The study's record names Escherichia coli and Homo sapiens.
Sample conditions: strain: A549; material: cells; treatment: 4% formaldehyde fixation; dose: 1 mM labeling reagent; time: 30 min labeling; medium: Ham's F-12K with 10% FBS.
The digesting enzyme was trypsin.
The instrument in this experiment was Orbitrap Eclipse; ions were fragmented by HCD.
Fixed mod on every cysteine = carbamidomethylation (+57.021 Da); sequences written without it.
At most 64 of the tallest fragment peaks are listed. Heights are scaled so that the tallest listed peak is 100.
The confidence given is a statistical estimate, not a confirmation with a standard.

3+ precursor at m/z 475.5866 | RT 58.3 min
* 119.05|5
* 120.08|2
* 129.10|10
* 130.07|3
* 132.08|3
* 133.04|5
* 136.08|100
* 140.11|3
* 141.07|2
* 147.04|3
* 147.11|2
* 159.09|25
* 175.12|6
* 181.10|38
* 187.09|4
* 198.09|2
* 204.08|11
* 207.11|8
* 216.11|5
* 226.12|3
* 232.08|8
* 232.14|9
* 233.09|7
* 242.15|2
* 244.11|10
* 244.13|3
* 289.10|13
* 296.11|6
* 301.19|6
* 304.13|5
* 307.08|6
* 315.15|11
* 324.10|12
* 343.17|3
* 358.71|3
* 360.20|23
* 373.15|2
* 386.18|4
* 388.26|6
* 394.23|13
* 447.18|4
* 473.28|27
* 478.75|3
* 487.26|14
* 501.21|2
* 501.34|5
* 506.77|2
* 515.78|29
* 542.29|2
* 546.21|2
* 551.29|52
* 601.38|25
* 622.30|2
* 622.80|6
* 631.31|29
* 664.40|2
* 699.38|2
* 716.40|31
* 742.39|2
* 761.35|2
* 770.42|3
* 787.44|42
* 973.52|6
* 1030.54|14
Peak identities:
  147.11 y1 +K
  388.26 y3 +GK(+56.03)
  501.34 y4 +L
  664.40 y5 +Y
  761.35 b7
  129.10 y1-H2O
  631.31 b11-NH3^2+
  136.08 imm(Y)
Assignment: MKETAEAYLGK(+56.03)K
Estimated confidence: unlikely
Observed mass: 1423.738 Da